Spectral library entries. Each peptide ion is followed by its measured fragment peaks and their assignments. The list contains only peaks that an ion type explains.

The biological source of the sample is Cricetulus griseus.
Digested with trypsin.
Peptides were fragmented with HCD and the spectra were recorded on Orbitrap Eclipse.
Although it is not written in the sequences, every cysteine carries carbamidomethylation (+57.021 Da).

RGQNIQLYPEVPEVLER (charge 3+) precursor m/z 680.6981
175.1188   24 [y1]
326.1716   21 [internal PEV]
349.1895   16 [b6^2]
371.7052   12 [y6^2]
405.7299   9 [b7^2]
456.2291   16 [b4]
534.2864   15 [y9^2]
569.3134   13 [b5]
697.3731   38 [b6]
742.4092   75 [y6]
782.4615   17 [a7]
810.4574   59 [b7]
841.4739   17 [y7]
945.5236   13 [a8]
973.5154   41 [b8]
1067.5719   100 [y9]
1199.6198   8 [b10]
1230.6257   9 [y10]
Estimated confidence: 0.99

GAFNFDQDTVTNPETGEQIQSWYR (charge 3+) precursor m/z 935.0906
199.1072   27 [internal PE-28]
216.0978   11 [internal TN]
227.1023   50 [internal PE]
262.1178   24 [internal FN]
276.1343   10 [b3]
310.1381   7 [internal PET-18]
315.1272   7 [internal GEQ]
328.1504   19 [internal PET]
338.1819   30 [y2]
341.1463   7 [internal NPE]
373.1503   8 [b4-17]
390.1769   12 [b4]
514.2114   14 [internal PETGE]
520.2113   7 [b5-17]
524.2697   19 [y3]
537.2460   14 [b5]
611.2932   70 [y4]
652.2755   7 [b6]
722.3328   8 [y5-17]
738.3491   32 [y12-18^2]
739.3490   100 [y5]
747.3532   68 [y12^2]
780.3379   9 [b7]
852.4348   54 [y6]
895.3624   11 [b8]
963.4602   9 [y7-17]
979.3920   8 [b9-17]
980.4992   47 [y7]
996.4042   12 [b9]
1077.4744   10 [b10-18]
1078.4576   13 [b10-17]
1095.4878   13 [b10]
1109.5314   20 [y8]
1148.5571   8 [y9-18]
1149.5312   10 [y9-17]
1166.5541   81 [y9]
1178.5131   11 [b11-18]
1196.5250   8 [b11]
1249.5890   8 [y10-18]
1250.5671   7 [y10-17]
1267.6045   86 [y10]
1292.5538   10 [b12-18]
1293.5464   13 [b12-17]
1310.5619   15 [b12]
1378.6398   8 [y11-18]
1396.6334   16 [y11]
1475.7023   12 [y12-18]
1476.6974   13 [y12-17]
1493.6998   55 [y12]
1607.7589   11 [y13]
Estimated confidence: 0.99